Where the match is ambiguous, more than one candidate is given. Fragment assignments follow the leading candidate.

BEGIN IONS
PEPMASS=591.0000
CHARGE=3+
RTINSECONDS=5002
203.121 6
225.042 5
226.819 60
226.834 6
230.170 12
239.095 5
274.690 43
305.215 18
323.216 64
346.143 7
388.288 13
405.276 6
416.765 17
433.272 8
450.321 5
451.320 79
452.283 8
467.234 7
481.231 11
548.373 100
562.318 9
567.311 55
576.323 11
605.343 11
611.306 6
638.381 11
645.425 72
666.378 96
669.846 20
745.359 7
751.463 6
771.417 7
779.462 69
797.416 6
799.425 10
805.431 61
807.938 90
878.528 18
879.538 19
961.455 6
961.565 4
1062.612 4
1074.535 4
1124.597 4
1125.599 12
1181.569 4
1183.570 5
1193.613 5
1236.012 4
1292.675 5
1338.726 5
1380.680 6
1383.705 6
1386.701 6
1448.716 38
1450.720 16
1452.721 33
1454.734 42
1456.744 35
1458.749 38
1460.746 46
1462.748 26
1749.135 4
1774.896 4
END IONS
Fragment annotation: y1 at 451.320; y5 at 961.565; y6 at 1062.612; y7^2 at 605.343; y8 at 1338.726; b1 at 433.272; b2 at 562.318; b5 at 961.455; b6 at 1074.535; a1 at 405.276; whole tag at 305.215
Call: (tmtpro)-QEFTELFVK(tmtpro) plus a sodium ion in place of a proton (+21.982 Da), site not determined
Confidence: about even

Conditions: Digested with trypsin. Acquisition was done on Orbitrap Fusion Lumos.